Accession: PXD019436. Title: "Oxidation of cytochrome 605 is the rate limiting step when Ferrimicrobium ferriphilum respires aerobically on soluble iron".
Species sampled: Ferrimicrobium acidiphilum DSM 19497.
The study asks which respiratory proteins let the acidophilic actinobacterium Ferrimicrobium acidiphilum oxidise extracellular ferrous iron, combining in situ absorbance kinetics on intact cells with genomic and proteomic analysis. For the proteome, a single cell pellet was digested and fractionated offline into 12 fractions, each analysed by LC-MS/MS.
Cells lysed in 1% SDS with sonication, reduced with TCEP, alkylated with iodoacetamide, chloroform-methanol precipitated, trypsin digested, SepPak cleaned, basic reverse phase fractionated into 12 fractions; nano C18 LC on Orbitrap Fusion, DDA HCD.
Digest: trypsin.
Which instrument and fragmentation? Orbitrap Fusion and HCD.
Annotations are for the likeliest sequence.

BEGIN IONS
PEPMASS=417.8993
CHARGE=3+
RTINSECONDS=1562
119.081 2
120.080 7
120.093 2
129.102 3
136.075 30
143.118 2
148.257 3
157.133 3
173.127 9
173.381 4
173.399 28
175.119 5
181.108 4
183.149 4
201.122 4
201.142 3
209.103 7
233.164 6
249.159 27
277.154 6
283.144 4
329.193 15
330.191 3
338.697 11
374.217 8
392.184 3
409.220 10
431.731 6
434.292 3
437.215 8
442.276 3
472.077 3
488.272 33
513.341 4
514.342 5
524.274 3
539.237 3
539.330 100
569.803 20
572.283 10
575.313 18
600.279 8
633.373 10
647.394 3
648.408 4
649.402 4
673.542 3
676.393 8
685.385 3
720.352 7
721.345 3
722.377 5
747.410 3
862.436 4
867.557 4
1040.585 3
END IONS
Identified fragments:
m/z 175.12: y1
m/z 329.19: y3
m/z 442.28: y4
m/z 539.33: y5
m/z 676.39: y6
m/z 338.70: y6 2+
m/z 374.22: y7 2+
m/z 431.73: y8 2+
m/z 488.27: y9 2+
m/z 569.80: y10 2+
m/z 277.15: b2
m/z 249.16: a2
m/z 181.11: AH-CO internal
m/z 209.10: AH internal
m/z 392.18: YLD internal
m/z 437.22: LDAH internal
m/z 136.08: Imm-Y
Leading candidate: IYLDAHPIPGR [firm]
PTMs: none | Formula: C58H90N16O15 | Calculated monoisotopic mass: 1250.6772 Da | Precursor error: -0.9 ppm | Matched intensity: 58% | Cleavages seen: 9 of 10 | Protein: Xylulose kinase (xylB, A0A0D8FQI2) | Residues: 282-292 | Organism: Ferrimicrobium acidiphilum | Residues whose order the peaks leave open: P9-G10